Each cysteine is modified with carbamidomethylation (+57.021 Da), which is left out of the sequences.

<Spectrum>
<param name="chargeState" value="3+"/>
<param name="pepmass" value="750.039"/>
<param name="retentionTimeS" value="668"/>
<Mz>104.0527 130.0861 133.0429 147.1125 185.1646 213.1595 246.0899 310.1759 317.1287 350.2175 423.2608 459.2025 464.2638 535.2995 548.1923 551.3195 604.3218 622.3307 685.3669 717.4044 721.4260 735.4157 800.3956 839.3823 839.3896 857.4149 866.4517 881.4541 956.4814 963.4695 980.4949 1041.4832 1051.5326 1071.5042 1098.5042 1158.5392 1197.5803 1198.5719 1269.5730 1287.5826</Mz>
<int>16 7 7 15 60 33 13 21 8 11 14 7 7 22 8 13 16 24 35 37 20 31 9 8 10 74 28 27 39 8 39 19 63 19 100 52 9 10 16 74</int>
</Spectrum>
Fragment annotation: y1 = 147.1125, y2 = 310.1759, y3 = 423.2608, y4 = 551.3195, y6 = 721.4260, y7 = 881.4541, y8 = 1041.4832, y9 = 1098.5042, y10 = 1197.5803, y15++ = 857.4149, b2 = 213.1595, b3 = 350.2175, b4 = 464.2638, b5 = 535.2995, b6 = 622.3307, b7 = 735.4157, b8 = 866.4517, b9 = 980.4949, b10 = 1051.5326, b12++ = 604.3218, y1-NH3 = 130.0861, b7-H2O = 717.4044, b9-NH3 = 963.4695, a2 = 185.1646, internal MN = 246.0899, internal MNA = 317.1287, internal CGLQ = 459.2025, immonium M = 104.0527, immonium C(cam) = 133.0429
ID: VIHNASIMNAVGCCGLQLYK
Estimated probability: 99%
Mods: only the fixed ones
Precursor neutral mass: 2247.095 Da
Stretches of unproven order: V1-I2, G15-L16

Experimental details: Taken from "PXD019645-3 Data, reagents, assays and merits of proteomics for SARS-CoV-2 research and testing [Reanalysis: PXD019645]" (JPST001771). The study provides deep proteomes of cell line models used in SARS-CoV-2 research (Calu-3, Caco-2, ACE2-transfected A549, Vero E6) and follows proteome changes upon SARS-CoV-2 infection of Vero E6 cells. It also builds spectral libraries for DIA and PRM assays of viral proteins. Cleaved with trypsin. MS instrument: Orbitrap Fusion Lumos.